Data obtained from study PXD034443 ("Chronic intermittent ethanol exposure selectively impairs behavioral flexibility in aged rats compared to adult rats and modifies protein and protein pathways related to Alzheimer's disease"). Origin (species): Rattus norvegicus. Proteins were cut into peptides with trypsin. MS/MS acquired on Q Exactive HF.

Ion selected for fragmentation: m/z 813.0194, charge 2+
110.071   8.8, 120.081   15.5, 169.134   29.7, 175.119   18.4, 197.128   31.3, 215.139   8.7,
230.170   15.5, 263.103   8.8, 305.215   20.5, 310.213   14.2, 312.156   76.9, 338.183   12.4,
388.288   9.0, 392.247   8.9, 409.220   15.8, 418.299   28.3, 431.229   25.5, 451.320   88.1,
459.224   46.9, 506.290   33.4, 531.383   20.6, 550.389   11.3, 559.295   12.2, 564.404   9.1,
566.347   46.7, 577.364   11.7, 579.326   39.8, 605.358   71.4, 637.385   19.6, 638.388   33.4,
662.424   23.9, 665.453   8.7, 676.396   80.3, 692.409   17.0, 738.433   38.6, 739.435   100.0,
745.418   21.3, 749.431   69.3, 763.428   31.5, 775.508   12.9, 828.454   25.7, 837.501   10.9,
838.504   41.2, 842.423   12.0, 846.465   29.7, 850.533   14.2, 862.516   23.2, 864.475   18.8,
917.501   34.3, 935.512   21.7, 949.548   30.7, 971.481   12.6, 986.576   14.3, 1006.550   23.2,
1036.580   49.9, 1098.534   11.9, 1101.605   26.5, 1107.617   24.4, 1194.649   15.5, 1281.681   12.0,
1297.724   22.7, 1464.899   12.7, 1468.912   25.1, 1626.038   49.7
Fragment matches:
451.320,y1 +K(tmtpro)
564.404,y2 +I
665.453,y3 +T
850.533,y5 +NA
418.299,b1 +(tmtpro)-L
531.383,b2 +I
662.424,b3 +M
775.508,b4 +I
305.215,whole tag
Match: (tmtpro)-LIMINATIK(tmtpro)
P(correct): 0.90
Modified residues: a TMTpro tag on the N-terminus and a TMTpro tag on K9 | From protein: F-box only protein 7 (Fbxo7, Q68FS3) | Residues: 258-266 | Species: Rattus norvegicus